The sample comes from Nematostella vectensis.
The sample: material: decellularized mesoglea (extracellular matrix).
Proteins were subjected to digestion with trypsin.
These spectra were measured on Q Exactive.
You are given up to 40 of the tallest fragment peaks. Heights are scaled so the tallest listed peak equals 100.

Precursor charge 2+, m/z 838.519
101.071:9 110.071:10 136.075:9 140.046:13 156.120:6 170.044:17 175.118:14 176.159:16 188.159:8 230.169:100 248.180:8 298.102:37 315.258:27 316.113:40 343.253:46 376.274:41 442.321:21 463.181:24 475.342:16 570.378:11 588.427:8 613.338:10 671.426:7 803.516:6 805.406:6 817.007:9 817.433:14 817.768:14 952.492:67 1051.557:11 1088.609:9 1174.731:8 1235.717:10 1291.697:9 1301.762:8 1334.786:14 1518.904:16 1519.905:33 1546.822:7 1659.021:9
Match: [+229.1629]-IVQTTTSQIVK[+229.1629] - high, 99%
PTMs: a TMT 6/10/11-plex tag on the N-terminus and a TMT 6/10/11-plex tag on K11 | Calculated monoisotopic mass: 1675.0286 Da | Bonds covered: 8 of 10 | From protein: Uncharacterized protein (NEMVEDRAFT_v1g211304, A7SF37) | Position in protein: 2434-2444 | Organism: Nematostella vectensis | Neutral mass: 1675.023 Da | Stretches of unproven order: S7-Q8
Explained peaks: y1 376.274, y2 475.342, y3 588.427, y5 803.516, b1 343.253, b2 442.321, b3 570.378, b4 671.426, b8 1088.609, a1 315.258, imm. Q 101.071, cleaved tag 230.169